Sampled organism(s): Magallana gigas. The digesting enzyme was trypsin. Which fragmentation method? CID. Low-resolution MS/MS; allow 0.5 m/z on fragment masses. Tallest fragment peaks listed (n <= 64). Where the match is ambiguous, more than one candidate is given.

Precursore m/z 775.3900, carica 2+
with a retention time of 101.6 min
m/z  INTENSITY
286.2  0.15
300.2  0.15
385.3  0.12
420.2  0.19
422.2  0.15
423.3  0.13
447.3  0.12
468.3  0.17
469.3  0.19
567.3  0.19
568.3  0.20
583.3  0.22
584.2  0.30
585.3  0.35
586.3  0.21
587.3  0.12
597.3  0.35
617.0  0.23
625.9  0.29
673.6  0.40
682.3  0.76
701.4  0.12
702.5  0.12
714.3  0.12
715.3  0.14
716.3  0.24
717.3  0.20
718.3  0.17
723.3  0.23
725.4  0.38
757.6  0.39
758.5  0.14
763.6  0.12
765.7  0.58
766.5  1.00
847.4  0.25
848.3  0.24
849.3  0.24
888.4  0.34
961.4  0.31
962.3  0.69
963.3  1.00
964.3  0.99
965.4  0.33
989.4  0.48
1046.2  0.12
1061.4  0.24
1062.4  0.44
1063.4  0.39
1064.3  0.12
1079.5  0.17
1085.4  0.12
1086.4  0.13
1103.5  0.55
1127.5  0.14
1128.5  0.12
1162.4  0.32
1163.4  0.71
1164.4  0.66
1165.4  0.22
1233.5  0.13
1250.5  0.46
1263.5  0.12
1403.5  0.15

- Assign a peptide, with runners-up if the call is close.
  SVIFNTYQC[Propionamide]YLK [90%]

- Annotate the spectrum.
  300.2 -> b3; 447.3 -> b4; 597.3 -> y4; 625.9 -> y9^2+; 682.3 -> y10^2+; 725.4 -> y5; 766.5 -> prec-H2O^2+; 888.4 -> y6; 989.4 -> y7; 1103.5 -> y8; 1127.5 -> b9; 1128.5 -> b9 isotope; 1250.5 -> y9; 1403.5 -> b11

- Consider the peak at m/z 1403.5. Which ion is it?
  The peak at m/z 1403.5 is b11: the first 11 residues (SVIFNTYQCYL), charge 1+.

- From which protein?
  Proline dehydrogenase (A0A8W8JPY7), residues 424 to 435; the same sequence is also encoded elsewhere (other genes: 1).

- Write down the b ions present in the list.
  b3, b4, b9 and b11.

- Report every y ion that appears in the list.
  y4, y5, y6, y7, y8, y9 and y10.